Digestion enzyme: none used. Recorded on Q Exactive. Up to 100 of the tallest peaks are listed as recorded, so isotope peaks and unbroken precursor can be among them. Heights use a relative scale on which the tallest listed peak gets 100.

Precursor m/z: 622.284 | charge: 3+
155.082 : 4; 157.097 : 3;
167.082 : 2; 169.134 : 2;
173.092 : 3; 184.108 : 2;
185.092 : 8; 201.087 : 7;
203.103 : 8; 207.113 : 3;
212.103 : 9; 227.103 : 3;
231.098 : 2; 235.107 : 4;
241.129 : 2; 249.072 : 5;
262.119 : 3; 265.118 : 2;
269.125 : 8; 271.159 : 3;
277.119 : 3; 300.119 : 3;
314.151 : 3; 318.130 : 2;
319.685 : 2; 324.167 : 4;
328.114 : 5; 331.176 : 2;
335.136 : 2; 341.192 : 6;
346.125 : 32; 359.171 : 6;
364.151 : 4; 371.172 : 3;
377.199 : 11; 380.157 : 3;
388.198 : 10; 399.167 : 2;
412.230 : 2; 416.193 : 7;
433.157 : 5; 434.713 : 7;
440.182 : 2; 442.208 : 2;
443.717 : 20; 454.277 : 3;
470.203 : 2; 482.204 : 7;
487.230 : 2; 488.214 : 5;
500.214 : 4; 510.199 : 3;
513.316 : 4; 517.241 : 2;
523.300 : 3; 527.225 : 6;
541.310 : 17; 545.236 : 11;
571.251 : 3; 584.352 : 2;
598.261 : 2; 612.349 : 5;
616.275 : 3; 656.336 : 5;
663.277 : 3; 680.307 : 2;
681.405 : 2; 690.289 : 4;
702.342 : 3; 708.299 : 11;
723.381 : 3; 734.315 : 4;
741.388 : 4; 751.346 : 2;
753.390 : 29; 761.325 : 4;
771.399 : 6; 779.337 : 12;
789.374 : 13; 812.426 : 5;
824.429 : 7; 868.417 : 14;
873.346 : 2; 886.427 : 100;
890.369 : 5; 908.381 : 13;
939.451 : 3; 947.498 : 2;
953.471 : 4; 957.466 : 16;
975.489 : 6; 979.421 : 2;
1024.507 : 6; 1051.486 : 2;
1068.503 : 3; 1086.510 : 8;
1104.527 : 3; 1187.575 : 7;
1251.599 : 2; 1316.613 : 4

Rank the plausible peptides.
GPNFEYAEAPSRLSPDD, almost certain

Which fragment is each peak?
155.082,b2+
157.097,internal PS-CO
167.082,internal PS-H2O
173.092,internal AE-CO
184.108,internal PN-CO
185.092,internal PS
201.087,internal AE
207.113,internal YA-CO
212.103,internal PN
235.107,internal YA
241.129,a3+
249.072,y2+
262.119,internal NF
269.125,b3+
277.119,internal FE
300.119,internal SPD
328.114,y3-H2O+
341.192,internal PSR
346.125,y3+
359.171,internal PNF
364.151,internal EYA
388.198,a4+
399.167,b4-NH3+
412.230,internal APSR
416.193,b4+
433.157,y4+
434.713,y8-H2O++
440.182,internal FEY
443.717,y8++
454.277,internal PSRL
488.214,internal PNFE
517.241,a5+
527.225,b5-H2O+
541.310,internal PSRLS
545.236,b5+
616.275,prec-H2O+++
680.307,a6+
690.289,b6-H2O+
702.342,y6+
708.299,b6+
751.346,a7+
761.325,b7-H2O+
779.337,b7+
789.374,y7+
868.417,y8-H2O+
886.427,y8+
890.369,b8-H2O+
908.381,b8+
939.451,y9-H2O+
957.466,y9+
979.421,b9+
1068.503,y10-H2O+
1086.510,y10+

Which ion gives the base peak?
Peak m/z 886.427 -> y8+: the last 8 residues (PSRLSPDD), charge 1+.

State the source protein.
Lipoprotein lipase (Lpl, P11152, Mus musculus), residues 186 to 202.

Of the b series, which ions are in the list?
b2, b3, b4, b5, b6, b7, b8 and b9.

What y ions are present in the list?
y2, y3, y4, y6, y7, y8, y9 and y10.